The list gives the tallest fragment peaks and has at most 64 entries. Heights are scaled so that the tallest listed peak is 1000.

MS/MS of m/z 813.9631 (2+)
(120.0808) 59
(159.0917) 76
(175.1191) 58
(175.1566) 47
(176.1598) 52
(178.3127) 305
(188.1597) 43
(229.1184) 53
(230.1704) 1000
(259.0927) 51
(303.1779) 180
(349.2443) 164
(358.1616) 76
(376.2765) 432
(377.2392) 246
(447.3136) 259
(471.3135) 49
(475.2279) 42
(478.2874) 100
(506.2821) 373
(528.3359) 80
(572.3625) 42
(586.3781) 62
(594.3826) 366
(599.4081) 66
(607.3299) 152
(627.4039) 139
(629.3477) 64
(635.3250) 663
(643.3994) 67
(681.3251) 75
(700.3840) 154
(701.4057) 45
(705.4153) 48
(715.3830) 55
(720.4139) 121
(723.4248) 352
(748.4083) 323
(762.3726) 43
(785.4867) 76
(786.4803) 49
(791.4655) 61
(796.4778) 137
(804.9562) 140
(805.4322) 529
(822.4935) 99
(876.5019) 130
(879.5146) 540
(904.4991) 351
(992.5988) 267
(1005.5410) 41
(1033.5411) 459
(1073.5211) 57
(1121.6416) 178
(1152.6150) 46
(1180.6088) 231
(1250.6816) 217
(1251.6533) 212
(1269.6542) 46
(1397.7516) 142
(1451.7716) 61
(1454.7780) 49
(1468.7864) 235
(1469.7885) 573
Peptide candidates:
  (tmt)-FEELGVEFAK(tmt) (prob. 0.99)
Molecular formula: C71[13C]8H121N13[15N]2O21
Precursor error: +2.8 ppm
Intensity explained: 71%
Measured neutral mass: 1625.912 Da
Residues the ladder does not order: none
Interpreted peaks:
120.0808,immonium F
229.1184,int(VE)
230.1704,tag ion
259.0927,int(EE)
349.2443,a1
376.2765,y1
377.2392,b1
447.3136,y2
478.2874,a2
506.2821,b2
594.3826,y3
607.3299,a3
635.3250,b3
705.4153,y4-H2O
720.4139,a4
723.4248,y4
748.4083,b4
804.9562,parent-H2O 2+
805.4322,b5
822.4935,y5
876.5019,a6
879.5146,y6
904.4991,b6
992.5988,y7
1005.5410,a7
1033.5411,b7
1121.6416,y8
1152.6150,a8
1180.6088,b8
1250.6816,y9
1251.6533,b9

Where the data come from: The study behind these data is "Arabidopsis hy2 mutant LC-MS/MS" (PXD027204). The sample material stems from Arabidopsis thaliana. The sample: strain: Col-4; material: seedlings; genotype: wild type; medium: half-strength Murashige and Skoog, 1% sucrose, agar; fraction: 5. The peptides result from digestion with trypsin. MS2 spectra: HCD, acquired on Orbitrap Fusion Lumos.